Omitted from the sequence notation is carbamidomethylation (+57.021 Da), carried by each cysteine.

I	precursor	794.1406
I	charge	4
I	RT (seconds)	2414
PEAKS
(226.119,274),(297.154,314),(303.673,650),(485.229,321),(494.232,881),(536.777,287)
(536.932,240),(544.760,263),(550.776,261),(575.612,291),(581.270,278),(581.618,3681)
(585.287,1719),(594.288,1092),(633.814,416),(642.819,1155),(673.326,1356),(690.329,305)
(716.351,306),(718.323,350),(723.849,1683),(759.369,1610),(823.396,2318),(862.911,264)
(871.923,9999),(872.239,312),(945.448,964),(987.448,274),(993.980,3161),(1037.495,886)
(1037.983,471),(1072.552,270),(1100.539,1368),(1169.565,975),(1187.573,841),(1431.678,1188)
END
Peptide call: VETHNHPTAISPFPGAATGAGGEIRDEGATGR, 0.90
Molecular formula: C134H209N43O47 | Precursor mass error: +1.5 ppm | Share of listed intensity explained: 94% | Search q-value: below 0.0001
Annotation: y19²⁺ = 871.923, y19³⁺ = 581.618, y21²⁺ = 993.980, y18²⁺ = 823.396, b11-H2O²⁺ = 585.287, y15²⁺ = 723.849, y16²⁺ = 759.369, b10 = 1100.539, y14²⁺ = 673.326, b13 = 1431.678, b12²⁺ = 642.819, b11²⁺ = 594.288, b11-H2O = 1169.565, y20²⁺ = 945.448, y22²⁺ = 1037.495, b9²⁺ = 494.232, b11 = 1187.573, b12-H2O²⁺ = 633.814, b6 = 718.323, b9-H2O²⁺ = 485.229, int(PGAA) = 297.154, b13²⁺ = 716.351, a6 = 690.329, b5 = 581.270, b9 = 987.448, int(PGA) = 226.119, a10 = 1072.552, y19-H2O²⁺ = 862.911, b10²⁺ = 550.776

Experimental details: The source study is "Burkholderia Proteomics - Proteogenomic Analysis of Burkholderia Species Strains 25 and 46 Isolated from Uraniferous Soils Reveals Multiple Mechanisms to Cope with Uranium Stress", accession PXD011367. Organism(s): Burkholderia sp. H5.7(2011). Recorded for this sample: strain: SRS-46; genome: SAMN08567954; material: cells; treatment: uranyl nitrate; dose: 1000 µM uranium; time: 1 day; medium: 4 M medium with 0.04% yeast extract. Enzyme: trypsin. Instrument used: Q Exactive.